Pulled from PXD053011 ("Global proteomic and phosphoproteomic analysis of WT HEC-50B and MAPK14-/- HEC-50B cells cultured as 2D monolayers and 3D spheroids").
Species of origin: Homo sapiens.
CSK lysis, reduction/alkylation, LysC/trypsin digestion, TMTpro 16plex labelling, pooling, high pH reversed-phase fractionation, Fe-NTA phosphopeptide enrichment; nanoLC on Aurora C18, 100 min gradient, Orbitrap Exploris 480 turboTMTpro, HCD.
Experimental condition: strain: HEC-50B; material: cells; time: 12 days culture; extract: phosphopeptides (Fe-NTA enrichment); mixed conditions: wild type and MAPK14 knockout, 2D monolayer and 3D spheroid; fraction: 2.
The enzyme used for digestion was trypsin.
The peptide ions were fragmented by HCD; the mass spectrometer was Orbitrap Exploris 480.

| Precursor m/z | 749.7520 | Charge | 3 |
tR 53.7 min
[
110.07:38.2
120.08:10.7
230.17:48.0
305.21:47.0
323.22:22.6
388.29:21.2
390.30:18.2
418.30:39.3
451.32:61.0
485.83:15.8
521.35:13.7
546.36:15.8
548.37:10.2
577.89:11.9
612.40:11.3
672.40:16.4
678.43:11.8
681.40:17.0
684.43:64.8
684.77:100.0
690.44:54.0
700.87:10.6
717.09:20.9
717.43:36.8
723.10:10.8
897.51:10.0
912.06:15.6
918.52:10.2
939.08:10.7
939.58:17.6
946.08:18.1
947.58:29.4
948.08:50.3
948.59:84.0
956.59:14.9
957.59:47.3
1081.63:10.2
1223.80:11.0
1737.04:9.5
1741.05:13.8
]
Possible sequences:
- (tmtpro)-LQGS(ph)GVS(ph)LASK(tmtpro)K(tmtpro) - 99%
Mods: a TMTpro tag on the N-terminus, phosphorylation on S4, phosphorylation on S7, a TMTpro tag on K11 and a TMTpro tag on K12 | Bonds covered: 6 of 11 | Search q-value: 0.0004 | Protein match: Neuroblast differentiation-associated protein AHNAK (AHNAK, Q09666) | Location: 5848-5859 | Taxon: Homo sapiens | Observed mass: 2246.234 Da
Peak assignments: 305.21 intact tag; 390.30 a_1; 418.30 b_1; 451.32 y_1; 485.83 y_3++; 521.35 y_4++; 546.36 b_2; 577.89 y_5++; 612.40 y_6-H3PO4++; 672.40 b_4-H3PO4; 717.09 p-H3PO4+++; 717.43 p-H3PO4+++ isotope; 1223.80 y_6-H3PO4